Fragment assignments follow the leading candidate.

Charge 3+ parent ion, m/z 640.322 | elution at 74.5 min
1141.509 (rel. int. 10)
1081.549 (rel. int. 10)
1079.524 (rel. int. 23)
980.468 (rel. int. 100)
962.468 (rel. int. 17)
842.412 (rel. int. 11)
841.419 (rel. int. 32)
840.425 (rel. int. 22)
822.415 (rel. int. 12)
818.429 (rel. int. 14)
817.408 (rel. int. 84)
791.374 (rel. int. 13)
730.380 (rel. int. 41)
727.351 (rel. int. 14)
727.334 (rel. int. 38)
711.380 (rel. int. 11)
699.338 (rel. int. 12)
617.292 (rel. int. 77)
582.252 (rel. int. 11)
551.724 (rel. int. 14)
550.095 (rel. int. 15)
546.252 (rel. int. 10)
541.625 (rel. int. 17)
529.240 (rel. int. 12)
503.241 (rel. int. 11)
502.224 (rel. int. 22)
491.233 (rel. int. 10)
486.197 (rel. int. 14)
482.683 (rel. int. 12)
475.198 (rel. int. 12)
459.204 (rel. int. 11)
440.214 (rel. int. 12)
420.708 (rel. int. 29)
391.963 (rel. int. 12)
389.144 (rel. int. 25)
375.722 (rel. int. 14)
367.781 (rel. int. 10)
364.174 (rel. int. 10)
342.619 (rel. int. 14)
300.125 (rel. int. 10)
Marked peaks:
389.14 → b3
502.22 → b4
529.24 → y4-NH3
546.25 → y4
617.29 → y5
699.34 → a6
727.35 → b6
730.38 → y6
817.41 → y7
822.42 → b7-H2O
840.43 → b7
962.47 → y8-H2O
980.47 → y8
1079.52 → y9
Peptide: C(cam)DILPQLVYSLAEQNR - 0.99
Mods: carbamidomethylation on C1
Explained intensity: 56%
Bonds covered: 9 of 15
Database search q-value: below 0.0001
Observed mass: 1917.944 Da
Stretches of unproven order: C1-I3, P5-Q6, E13-R16

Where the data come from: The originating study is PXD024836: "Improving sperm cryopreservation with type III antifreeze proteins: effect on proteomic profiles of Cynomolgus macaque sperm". Experimental condition: organism: Macaca fascicularis; material: sperm. The protease used was trypsin. Recorded on timsTOF Pro.